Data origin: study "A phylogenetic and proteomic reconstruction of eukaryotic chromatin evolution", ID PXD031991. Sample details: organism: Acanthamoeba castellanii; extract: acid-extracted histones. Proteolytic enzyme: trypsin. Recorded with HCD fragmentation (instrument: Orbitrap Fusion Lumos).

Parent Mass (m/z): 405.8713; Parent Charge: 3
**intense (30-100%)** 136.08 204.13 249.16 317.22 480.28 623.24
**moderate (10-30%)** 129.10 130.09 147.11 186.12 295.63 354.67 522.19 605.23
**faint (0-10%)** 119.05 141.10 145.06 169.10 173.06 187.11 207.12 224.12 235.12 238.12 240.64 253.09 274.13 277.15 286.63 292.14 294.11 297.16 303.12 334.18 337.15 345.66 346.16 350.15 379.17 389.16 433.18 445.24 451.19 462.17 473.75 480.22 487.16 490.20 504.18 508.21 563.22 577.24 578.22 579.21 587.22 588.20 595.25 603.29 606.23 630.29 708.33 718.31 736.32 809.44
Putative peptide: DGPHDTIYIGK, probability 99%
Modified residues: none
Molecular formula: C54H82N14O18
Theoretical neutral mass: 1214.5932 Da
Precursor error: -0.9 ppm
Cleavages seen: 9 of 10
Protein: DNA/RNA-binding protein Alba (albA2, A0A060HN46)
Observed mass: 1214.592 Da
Order taken from the database: D1-G2
Annotation: y(1)-H2O at 129.10; y(1)-NH3 at 130.09; Y immonium at 136.08; a(2) at 145.06; y(1) at 147.11; b(2) at 173.06; y(2)-H2O at 186.12; y(2)-NH3 at 187.11; y(2) at 204.13; internal PH-CO at 207.12; internal PH at 235.12; y(4)^2+ at 240.64; internal IY-CO at 249.16; internal HD at 253.09; internal IY at 277.15; internal GPH at 292.14; b(6)-H2O^2+ at 303.12; y(3) at 317.22; internal YIG at 334.18; internal PHD at 350.15; b(4)-H2O at 389.16; internal PHDT at 451.19; y(8)^2+ at 473.75; y(4) at 480.28; b(5)-H2O at 504.18; b(5) at 522.19; a(6) at 595.25; b(6)-H2O at 605.23; b(6) at 623.24; a(7) at 708.33; b(7)-H2O at 718.31; b(7) at 736.32; y(7) at 809.44